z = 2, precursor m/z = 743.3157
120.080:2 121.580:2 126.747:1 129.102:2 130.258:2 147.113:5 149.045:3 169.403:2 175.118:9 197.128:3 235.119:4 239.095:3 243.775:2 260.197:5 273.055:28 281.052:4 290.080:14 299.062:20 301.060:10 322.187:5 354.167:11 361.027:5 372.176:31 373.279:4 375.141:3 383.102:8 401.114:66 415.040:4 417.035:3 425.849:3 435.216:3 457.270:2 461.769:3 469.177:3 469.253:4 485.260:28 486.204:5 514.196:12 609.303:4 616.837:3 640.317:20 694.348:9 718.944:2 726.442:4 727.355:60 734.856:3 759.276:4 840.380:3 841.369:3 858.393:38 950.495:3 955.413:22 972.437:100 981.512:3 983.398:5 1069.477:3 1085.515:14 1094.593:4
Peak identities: 120.080 imm(F); 175.118 y1; 273.055 b2; 322.187 y2; 383.102 b3-H2O; 401.114 b3; 469.253 y3; 486.204 a4; 514.196 b4; 640.317 y5; 727.355 y6; 759.276 b6; 840.380 y7-H2O; 841.369 y7-NH3; 858.393 y7; 955.413 y8-NH3; 972.437 y8; 1085.515 y9
What it could be:
1) C(pyrocam)EQINMSGNFFR (prob. 0.75)

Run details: Species in the dataset: Spodoptera frugiperda and Trichoplusia ni. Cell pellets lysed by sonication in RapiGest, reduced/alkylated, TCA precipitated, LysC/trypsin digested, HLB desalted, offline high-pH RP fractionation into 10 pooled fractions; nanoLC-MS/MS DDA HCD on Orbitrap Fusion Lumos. The sample: strain: High Five; material: cells; extract: tryptic peptides, high pH reversed-phase prefractionated; method: MaxQuant Andromeda peak list, HCD FTMS. Protein digestion was performed with trypsin. Fragment m/z values are singly charged equivalents where a charge could be assigned, and as recorded otherwise.